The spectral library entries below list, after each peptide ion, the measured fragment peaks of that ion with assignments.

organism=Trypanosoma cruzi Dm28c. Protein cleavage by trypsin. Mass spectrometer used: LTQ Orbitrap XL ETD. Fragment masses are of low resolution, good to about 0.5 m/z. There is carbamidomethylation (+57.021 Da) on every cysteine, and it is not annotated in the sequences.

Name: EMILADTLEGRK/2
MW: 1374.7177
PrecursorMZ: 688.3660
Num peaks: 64
232.12 6
233.06 9 a2
261.02 15 b2
300.18 4
328.11 8
352.27 5 y6 2+
356.19 19 b3-H2O
360.20 23 y3
361.24 7 y3 isotope
374.19 17 b3
400.19 5
441.19 6
445.23 11 y8 2+
445.92 6
469.27 19 b4-H2O
470.30 4 b4-H2O isotope
473.29 4
487.33 6 b4
488.19 4
489.29 24 y4
501.90 31 y9 2+
530.43 6
540.33 9 b5-H2O
557.33 6
558.43 39 y10 2+
559.41 4
575.29 10
602.36 17 y5
603.35 7 y5 isotope
624.08 21 y11 2+
642.48 6
643.34 6
644.19 4
646.45 4
654.65 5
655.52 5
658.08 4
661.05 5
703.39 76 y6
704.41 27 y6 isotope
726.73 4
743.36 5
756.45 8 b7-H2O
761.38 7
774.38 7 b7
800.37 8 y7-H2O
801.48 7
806.75 4
818.42 80 y7
819.42 27 y7 isotope
843.59 5
871.40 10 y8-H2O
872.43 7
874.42 5
889.45 100 y8
890.42 36 y8 isotope
984.52 4 y9-H2O
985.48 5 y9-NH3
1002.49 51 y9
1003.51 26 y9 isotope
1115.59 14 y10
1116.52 7 y10 isotope
1229.62 6
1247.67 4
Match confidence: 99%

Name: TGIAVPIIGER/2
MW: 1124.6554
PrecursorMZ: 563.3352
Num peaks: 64
272.19 7 b3
298.10 3
325.16 4 b4-H2O
329.09 6
342.97 11 y6 2+
361.17 4 y3
376.17 20
377.11 5
397.21 5
414.26 15 a5
424.26 7 b5-H2O
442.25 33 b5
443.24 7 b5 isotope
448.38 3
474.40 4 y4
475.33 3
484.51 8 y9 2+
485.31 3
499.00 4
500.30 5
501.28 5
502.30 5
503.20 5
508.12 4
516.25 4
517.29 8
518.33 8
519.47 7
522.35 3
523.38 3
526.43 4
527.33 7
528.31 5
530.30 4
531.37 6
532.42 9
533.39 5
534.34 4
535.30 7
536.45 7
592.37 4
622.41 5
638.38 3
639.44 4
657.99 16
663.40 3
664.53 4
665.47 5
666.40 6 y6-H2O
684.39 100 y6
685.43 24 y6 isotope
686.41 4
707.11 5
713.28 5
714.24 5
723.24 14
724.01 13
751.94 3
783.45 12 y7
784.44 3 y7 isotope
792.59 4
836.42 4
854.48 16 y8
855.49 4 y8 isotope
Match confidence: 99%